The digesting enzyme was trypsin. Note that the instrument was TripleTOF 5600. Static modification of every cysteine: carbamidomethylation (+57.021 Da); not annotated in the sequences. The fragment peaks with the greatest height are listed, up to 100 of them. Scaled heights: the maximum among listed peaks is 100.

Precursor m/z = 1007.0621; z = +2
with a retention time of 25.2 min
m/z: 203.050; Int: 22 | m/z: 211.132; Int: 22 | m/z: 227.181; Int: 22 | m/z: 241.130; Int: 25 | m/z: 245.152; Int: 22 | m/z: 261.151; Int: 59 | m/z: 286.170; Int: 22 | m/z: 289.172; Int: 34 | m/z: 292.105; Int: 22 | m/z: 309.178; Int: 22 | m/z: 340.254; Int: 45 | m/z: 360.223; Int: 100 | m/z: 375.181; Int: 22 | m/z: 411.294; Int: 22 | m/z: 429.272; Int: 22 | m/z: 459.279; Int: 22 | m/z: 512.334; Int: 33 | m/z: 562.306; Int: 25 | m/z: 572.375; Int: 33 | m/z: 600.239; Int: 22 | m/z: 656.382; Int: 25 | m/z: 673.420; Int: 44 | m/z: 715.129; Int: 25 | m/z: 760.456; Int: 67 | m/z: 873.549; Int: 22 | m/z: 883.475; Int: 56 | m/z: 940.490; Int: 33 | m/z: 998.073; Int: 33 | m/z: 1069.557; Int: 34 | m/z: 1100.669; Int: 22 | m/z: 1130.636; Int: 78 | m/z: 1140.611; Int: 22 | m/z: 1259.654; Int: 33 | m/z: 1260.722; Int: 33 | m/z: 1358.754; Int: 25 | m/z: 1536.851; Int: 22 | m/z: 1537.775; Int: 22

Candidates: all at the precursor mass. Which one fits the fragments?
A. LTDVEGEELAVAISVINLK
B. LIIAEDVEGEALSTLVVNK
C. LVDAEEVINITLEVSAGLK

B fits best.

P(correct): 99%
Peak labels: 227.181 = b2, 261.151 = y2, 340.254 = b3, 360.223 = y3, 411.294 = b4, 459.279 = y4, 572.375 = y5, 656.382 = y6-NH3, 673.420 = y6, 760.456 = y7, 873.549 = y8, 883.475 = b8, 940.490 = b9, 998.073 = parent-H2O^2+, 1069.557 = b10, 1130.636 = y11, 1140.611 = b11, 1259.654 = y12, 1358.754 = y13, 1536.851 = b15-H2O